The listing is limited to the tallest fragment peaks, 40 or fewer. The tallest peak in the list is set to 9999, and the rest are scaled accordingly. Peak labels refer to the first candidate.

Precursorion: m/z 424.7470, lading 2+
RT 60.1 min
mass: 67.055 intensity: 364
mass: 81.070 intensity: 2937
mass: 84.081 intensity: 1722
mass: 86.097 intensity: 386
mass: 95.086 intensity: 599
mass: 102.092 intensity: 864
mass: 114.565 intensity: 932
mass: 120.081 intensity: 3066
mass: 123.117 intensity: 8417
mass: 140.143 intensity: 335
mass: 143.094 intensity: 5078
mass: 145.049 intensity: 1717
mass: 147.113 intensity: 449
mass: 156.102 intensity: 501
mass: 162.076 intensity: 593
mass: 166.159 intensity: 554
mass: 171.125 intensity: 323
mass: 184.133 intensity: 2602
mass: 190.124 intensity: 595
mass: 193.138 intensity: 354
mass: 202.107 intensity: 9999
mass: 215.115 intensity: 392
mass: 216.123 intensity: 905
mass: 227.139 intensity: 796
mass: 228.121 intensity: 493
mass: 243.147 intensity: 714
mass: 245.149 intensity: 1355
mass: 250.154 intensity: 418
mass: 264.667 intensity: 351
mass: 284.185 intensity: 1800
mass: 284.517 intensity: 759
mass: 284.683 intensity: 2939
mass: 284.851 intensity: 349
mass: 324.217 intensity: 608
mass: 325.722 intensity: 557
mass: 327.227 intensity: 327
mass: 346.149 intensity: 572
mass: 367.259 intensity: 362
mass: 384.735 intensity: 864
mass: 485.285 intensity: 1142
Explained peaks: y1 +K = 147.113, imm. K-NH3 = 84.081, imm. L/I = 86.097, imm. F = 120.081
Suggested sequence: FNLDLVK
How sure: weak, 60%
Observed mass: 847.479 Da

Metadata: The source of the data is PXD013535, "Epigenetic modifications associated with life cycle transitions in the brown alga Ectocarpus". The sample material stems from Ectocarpus siliculosus. The sample: strain: Ec32; material: histones from isolated nuclei; extract: acid-extracted histones, SDS-PAGE gel band, protease digest. Digest: trypsin. For these measurements the instrument was Q Exactive HF-X and fragmentation was done by HCD.